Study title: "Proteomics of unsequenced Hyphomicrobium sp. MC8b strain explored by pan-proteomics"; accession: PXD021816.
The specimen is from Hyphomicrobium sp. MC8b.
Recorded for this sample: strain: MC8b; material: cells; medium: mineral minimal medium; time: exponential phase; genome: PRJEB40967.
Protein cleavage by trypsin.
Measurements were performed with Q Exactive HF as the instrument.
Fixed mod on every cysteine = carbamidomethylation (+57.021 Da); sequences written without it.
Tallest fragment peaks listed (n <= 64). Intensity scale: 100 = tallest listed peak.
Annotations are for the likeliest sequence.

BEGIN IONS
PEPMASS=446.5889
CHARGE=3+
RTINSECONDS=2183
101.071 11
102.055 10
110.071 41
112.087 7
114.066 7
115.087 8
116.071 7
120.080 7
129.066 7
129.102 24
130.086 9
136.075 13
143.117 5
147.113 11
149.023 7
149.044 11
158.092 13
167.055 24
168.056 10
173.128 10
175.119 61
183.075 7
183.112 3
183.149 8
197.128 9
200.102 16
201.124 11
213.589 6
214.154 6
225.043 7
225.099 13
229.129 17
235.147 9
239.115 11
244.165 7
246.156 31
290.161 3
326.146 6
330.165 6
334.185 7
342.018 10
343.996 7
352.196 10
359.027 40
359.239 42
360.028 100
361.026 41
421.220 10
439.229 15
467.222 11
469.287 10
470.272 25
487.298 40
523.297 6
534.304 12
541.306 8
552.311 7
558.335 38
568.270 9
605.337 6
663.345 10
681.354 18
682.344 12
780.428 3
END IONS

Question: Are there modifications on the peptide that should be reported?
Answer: Nope.

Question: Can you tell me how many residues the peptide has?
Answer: 12 residues in total.

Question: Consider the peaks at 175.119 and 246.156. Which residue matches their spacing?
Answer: The gap is 71.037, which matches alanine (A), residue mass 71.037.

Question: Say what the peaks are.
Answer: 101.07 is Q immonium, 102.06 is E immonium, 110.07 is H immonium, 112.09 is R-NH3 immonium, 158.09 is y1-NH3, 173.13 is int(SL-CO), 175.12 is y1, 183.11 is int(SL-H2O), 197.13 is b2-H2O, 200.10 is int(AQ), 201.12 is int(SL), 225.10 is int(HS), 229.13 is y2-NH3, 239.12 is int(TH), 246.16 is y2, 326.15 is int(THS), 330.17 is int(SLE), 334.19 is b3-H2O, 352.20 is b3, 359.24 is y3, 421.22 is b4-H2O, 439.23 is b4, 467.22 is int(HSLE), 469.29 is y4-H2O, 470.27 is y4-NH3, 487.30 is y4, 534.30 is b5-H2O, 541.31 is y5-NH3, 552.31 is b5, 558.34 is y5, 663.35 is b6-H2O, 681.35 is b6, 780.43 is b7

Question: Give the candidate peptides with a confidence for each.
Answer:
#1 LTHSLEVAQIAR, near certain

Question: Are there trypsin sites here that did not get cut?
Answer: Zero.

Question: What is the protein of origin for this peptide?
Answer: Deoxyguanosinetriphosphate triphosphohydrolase-like protein (SAMN04488557_1826, A0A1I7NEI2, Hyphomicrobium facile), residues 86 to 97.

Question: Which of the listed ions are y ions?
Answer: y1, y2, y3, y4 and y5.